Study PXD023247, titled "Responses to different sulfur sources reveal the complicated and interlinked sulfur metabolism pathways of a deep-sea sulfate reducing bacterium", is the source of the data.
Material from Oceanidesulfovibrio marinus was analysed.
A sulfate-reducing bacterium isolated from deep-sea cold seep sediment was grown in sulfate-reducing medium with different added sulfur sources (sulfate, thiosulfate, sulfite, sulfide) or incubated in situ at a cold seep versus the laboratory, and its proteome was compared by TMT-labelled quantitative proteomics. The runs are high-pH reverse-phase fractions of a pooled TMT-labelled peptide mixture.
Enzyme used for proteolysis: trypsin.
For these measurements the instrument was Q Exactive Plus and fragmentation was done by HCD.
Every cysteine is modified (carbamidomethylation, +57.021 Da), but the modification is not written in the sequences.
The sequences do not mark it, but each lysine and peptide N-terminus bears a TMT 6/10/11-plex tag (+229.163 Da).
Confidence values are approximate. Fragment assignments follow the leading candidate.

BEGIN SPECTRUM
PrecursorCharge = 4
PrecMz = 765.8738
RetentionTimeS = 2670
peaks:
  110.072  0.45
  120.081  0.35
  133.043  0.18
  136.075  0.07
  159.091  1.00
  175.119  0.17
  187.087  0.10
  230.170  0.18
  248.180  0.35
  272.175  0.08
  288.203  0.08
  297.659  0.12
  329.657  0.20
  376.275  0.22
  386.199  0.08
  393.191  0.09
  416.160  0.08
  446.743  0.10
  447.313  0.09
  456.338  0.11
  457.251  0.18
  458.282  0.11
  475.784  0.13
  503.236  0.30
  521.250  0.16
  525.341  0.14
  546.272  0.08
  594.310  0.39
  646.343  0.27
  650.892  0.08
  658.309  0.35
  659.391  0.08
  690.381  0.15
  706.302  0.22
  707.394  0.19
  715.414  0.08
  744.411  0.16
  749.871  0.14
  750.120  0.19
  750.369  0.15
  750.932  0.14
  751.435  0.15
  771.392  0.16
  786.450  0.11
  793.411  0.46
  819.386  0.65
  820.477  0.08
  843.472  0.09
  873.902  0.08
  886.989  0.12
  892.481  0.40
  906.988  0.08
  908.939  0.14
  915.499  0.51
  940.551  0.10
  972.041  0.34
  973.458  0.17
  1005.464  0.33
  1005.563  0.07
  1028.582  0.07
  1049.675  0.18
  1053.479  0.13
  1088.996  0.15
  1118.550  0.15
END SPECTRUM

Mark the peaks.
imm. H (110.072); imm. F (120.081); imm. C(cam) (133.043); y1 (175.119); tag ion (230.170); y5-CH4SO^2 (297.659); y5^2 (329.657); y6^2 (386.199); y3 (393.191); y4-CH4SO (457.251); b2 (458.282); y4-H2O (503.236); y4 (521.250); y5-CH4SO (594.310); b4 (646.343); y5 (658.309); y6-CH4SO (707.394); parent-CH4SO^4 (749.871); parent-CH4SO^4 M+1 (750.120); parent-CH4SO^4 M+2 (750.369); y6 (771.392); b5 (793.411); y7-CH4SO (820.477); b6 (892.481); b15^2 (908.939); b16^2 (973.458); b7 (1005.563); b17^2 (1053.479); b18^2 (1088.996)

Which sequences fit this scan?
#1 LDGMFVLGTSHADNEECALIHQAM[+15.9949]R [99%]

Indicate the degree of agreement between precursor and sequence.
m/z calculated: 765.8689. Resulting error: +6.4 ppm.

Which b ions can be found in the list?
b2, b4, b5, b6, b7, b15, b16, b17 and b18.